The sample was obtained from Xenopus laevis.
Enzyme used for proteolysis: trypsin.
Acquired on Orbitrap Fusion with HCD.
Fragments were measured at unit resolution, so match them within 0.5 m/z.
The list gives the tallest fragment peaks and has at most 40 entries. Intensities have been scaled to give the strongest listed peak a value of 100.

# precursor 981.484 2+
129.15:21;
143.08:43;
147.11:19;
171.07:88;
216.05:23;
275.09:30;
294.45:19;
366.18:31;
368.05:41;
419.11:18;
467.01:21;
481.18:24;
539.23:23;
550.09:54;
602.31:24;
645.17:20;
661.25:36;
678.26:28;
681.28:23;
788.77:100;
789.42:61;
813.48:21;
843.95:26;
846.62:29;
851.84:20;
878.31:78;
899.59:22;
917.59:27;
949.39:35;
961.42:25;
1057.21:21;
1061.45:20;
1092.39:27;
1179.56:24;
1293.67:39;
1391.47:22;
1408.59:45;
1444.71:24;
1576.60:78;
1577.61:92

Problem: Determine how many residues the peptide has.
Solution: 19 amino acid residues.

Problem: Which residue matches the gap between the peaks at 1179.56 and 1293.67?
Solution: Difference 114.11, in line with asparagine (N) (residue mass 114.04).

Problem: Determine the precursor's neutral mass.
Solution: 1960.953 Da = 2 × (m/z − 1.00728).

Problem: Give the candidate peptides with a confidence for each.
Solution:
* AVSQPADNSTISLQMGTNK (secure)

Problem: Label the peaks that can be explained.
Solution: 129.15: y1-H2O, 143.08: a2, 147.11: y1, 171.07: b2, 368.05: b4-H2O, 419.11: y4, 550.09: y5, 661.25: y6-NH3, 678.26: y6, 788.77: y15 2+, 843.95: y16-H2O 2+, 878.31: y8, 1092.39: y10, 1179.56: y11, 1293.67: y12, 1391.47: y13-NH3, 1408.59: y13, 1576.60: y15, 1577.61: y15 isotope